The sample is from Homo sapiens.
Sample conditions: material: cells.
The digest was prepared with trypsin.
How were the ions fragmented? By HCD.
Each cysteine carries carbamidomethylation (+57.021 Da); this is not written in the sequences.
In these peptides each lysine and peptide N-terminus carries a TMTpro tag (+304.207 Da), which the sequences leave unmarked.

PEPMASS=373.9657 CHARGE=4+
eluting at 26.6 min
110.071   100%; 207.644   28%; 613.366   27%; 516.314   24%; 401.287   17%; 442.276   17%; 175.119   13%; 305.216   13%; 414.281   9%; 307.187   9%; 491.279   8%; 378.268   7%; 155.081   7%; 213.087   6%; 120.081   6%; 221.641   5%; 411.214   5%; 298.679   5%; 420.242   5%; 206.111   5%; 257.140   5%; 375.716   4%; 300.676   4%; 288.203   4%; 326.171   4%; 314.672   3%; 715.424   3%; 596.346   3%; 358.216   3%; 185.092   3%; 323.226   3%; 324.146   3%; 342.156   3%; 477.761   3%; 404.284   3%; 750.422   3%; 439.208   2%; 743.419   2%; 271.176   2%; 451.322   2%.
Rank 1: HPGFHPDLLR (confidence 0.99)
Modified residues: only the fixed ones; Monoisotopic mass: 1491.8271 Da; Error: +4.4 ppm; Bonds covered: 9 of 9; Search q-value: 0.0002; Taxon: Homo sapiens; Neutral mass: 1491.834 Da
Peaks accounted for:
110.071   100% "immonium H"; 207.644   28% "none"; 613.366   27% "y5"; 516.314   24% "y4"; 401.287   17% "y3"; 442.276   17% "b1"; 175.119   13% "y1"; 305.216   13% "tag ion"; 414.281   9% "a1"; 307.187   9% "y5^2"; 491.279   8% "none"; 378.268   7% "none"; 155.081   7% "PG internal"; 213.087   6% "PD internal"; 120.081   6% "immonium F"; 221.641   5% "b1^2"; 411.214   5% "none"; 298.679   5% "b3^2"; 420.242   5% "none"; 206.111   5% "none"; 257.140   5% "none"; 375.716   4% "y6^2"; 300.676   4% "none"; 288.203   4% "y2"; 326.171   4% "PDL internal"; 314.672   3% "none"; 715.424   3% "a4"; 596.346   3% "b3"; 358.216   3% "none"; 185.092   3% "PD-CO internal"; 323.226   3% "none"; 324.146   3% "none"; 342.156   3% "GFH internal"; 477.761   3% "y8^2"; 404.284   3% "none"; 750.422   3% "y6"; 439.208   2% "PGFH internal"; 743.419   2% "b4"; 271.176   2% "y2-NH3"; 451.322   2% "none".